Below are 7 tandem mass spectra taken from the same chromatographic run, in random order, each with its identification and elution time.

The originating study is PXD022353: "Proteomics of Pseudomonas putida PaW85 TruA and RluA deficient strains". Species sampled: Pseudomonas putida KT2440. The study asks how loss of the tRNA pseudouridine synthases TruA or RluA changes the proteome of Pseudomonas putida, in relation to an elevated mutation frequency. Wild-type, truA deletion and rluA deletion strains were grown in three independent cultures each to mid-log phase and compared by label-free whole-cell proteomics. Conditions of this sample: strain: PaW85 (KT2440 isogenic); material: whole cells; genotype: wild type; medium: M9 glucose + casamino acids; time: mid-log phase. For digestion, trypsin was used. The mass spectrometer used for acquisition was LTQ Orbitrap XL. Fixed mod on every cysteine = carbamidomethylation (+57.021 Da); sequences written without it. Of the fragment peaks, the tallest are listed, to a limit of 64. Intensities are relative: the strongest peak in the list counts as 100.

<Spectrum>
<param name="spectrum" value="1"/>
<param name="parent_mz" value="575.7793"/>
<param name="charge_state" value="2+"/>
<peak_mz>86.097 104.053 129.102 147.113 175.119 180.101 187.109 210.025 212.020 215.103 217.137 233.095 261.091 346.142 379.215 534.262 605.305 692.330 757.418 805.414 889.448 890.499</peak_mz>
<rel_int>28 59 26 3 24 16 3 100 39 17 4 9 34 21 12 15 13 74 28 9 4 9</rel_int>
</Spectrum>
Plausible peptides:
1. VDMLSASSANR	high, 99%
Peak labels:
  86.097 L/I immonium
  104.053 M immonium
  175.119 y1
  187.109 a2
  215.103 b2
  346.142 b3
  534.262 y5
  605.305 y6
  692.330 y7
  805.414 y8
Eluted at 75.1 min

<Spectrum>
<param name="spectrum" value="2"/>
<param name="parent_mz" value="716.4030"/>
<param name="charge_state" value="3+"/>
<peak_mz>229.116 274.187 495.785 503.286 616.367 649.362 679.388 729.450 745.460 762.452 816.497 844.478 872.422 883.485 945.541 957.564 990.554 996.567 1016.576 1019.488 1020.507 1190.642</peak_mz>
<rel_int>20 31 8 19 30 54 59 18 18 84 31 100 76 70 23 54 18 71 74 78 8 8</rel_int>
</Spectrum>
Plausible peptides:
1. VEHVLALLDAEIDLLQVEK	high, 99%
Peak labels:
  229.116 b2
  495.785 b9^2
  503.286 y4
  616.367 y5
  649.362 b6
  729.450 y6
  762.452 b7
  844.478 y7
  957.564 y8
  990.554 b9
  1190.642 b11
Eluted at 255.5 min

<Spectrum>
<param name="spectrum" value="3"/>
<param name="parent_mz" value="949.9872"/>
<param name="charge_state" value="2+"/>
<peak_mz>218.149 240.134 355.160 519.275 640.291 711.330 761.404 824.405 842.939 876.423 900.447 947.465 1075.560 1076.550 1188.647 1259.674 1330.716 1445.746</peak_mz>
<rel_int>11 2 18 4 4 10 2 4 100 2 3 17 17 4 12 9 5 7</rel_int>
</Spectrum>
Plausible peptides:
1. VDPAADAALKADLEATEAK	high, 99%
Peak labels:
  218.149 y2
  240.134 PAA internal
  355.160 DPAA internal
  519.275 y5
  640.291 b7
  711.330 b8
  761.404 y7
  824.405 b9
  842.939 y17^2
  876.423 y8
  900.447 y18^2
  947.465 y9
  1075.560 y10
  1188.647 y11
  1259.674 y12
  1330.716 y13
  1445.746 y14
Eluted at 142.4 min

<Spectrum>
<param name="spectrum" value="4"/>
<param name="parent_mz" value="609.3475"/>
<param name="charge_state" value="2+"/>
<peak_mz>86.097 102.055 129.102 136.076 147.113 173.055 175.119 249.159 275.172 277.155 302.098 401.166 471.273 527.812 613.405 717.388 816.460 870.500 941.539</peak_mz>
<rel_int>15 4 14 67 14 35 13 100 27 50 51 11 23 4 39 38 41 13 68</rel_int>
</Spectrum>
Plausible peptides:
1. YLAEQPLKGAK	high, 99%
Peak labels:
  86.097 L/I immonium
  102.055 E immonium
  129.102 y1-H2O
  136.076 Y immonium
  147.113 y1
  249.159 a2
  275.172 y3
  277.155 b2
  471.273 y9^2
  527.812 y10^2
  613.405 y6
  870.500 y8
  941.539 y9
Looks chimeric with: GDEVVTNGGIAGK, charge 2, m/z 608.81; its peaks: b2 173.055, b3 302.098, b4 401.166, y8 717.388, y9 816.460
Eluted at 60.4 min

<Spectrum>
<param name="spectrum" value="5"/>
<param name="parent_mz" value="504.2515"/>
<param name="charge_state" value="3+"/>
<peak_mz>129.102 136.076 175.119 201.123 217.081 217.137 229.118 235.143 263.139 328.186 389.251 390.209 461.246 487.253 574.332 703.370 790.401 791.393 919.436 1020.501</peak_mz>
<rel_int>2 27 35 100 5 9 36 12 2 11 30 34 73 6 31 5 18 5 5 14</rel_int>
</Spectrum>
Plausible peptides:
1. DIVYTESELASQR	high, 99%
Peak labels:
  136.076 Y immonium
  175.119 y1
  201.123 a2
  217.081 ES internal
  229.118 b2
  235.143 VY-CO internal
  263.139 VY internal
  328.186 b3
  390.209 y3
  461.246 y4
  574.332 y5
  703.370 y6
  790.401 y7
  919.436 y8
  1020.501 y9
Eluted at 120.4 min

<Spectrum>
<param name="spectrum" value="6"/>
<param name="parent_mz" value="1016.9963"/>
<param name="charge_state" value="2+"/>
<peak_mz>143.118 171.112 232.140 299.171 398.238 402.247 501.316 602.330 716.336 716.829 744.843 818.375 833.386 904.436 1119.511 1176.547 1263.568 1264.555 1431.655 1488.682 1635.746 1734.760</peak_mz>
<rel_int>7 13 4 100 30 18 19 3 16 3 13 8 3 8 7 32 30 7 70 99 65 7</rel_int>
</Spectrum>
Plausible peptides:
1. GIQVFGPASGSQACGDVGLGR	high, 99%
Peak labels:
  143.118 a2
  171.112 b2
  232.140 y2
  299.171 b3
  398.238 b4
  402.247 y4
  501.316 y5
  602.330 b6
  716.336 y15^2
  744.843 y16^2
  818.375 y17^2
  833.386 y8
  904.436 y9
  1119.511 y11
  1176.547 y12
  1263.568 y13
  1431.655 y15
  1488.682 y16
  1635.746 y17
Eluted at 146.8 min

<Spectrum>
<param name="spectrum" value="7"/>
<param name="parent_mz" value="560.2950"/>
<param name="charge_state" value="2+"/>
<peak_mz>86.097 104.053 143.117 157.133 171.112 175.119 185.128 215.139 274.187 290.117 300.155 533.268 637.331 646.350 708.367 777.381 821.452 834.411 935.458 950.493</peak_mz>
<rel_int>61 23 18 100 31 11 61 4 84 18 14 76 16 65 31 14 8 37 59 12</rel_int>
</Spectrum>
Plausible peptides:
1. ALTGMLGSDVR	high, 99%
Peak labels:
  86.097 L/I immonium
  104.053 M immonium
  157.133 a2
  175.119 y1
  185.128 b2
  215.139 LT internal
  274.187 y2
  290.117 TGM internal
  533.268 y5
  646.350 y6
  834.411 y8
  935.458 y9
Looks chimeric with: VAEIAGEYLR, charge 2, m/z 560.80; its peaks: b2 171.112, b3 300.155, y5 637.331, y6 708.367, y7 821.452, y8 950.493
Eluted at 117.4 min